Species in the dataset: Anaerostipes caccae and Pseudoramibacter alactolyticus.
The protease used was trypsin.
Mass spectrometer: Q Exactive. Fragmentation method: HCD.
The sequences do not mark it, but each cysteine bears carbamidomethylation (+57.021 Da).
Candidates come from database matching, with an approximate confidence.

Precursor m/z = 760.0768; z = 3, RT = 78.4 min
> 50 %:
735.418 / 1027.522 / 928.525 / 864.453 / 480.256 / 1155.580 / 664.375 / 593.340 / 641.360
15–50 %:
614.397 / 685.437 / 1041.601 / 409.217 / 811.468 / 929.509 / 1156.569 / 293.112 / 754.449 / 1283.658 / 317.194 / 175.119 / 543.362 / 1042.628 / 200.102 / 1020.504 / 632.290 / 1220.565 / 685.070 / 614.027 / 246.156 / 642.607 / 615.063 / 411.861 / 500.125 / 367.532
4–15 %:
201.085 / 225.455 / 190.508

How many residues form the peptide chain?
Residue count: 23.

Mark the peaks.
175.119 y1; 200.102 internal QA; 201.085 internal EA; 246.156 y2; 293.112 internal YE; 409.217 y3; 480.256 y4; 593.340 y5; 641.360 b7; 664.375 y6; 735.418 y7; 754.449 b8; 811.468 b9; 864.453 y8; 1027.522 y9; 1155.580 y11

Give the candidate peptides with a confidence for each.
IGIASQALGIAQGAYEAALAYAR [99%]

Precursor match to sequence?
The m/z calculates to 760.0779, so the error is -1.4 ppm.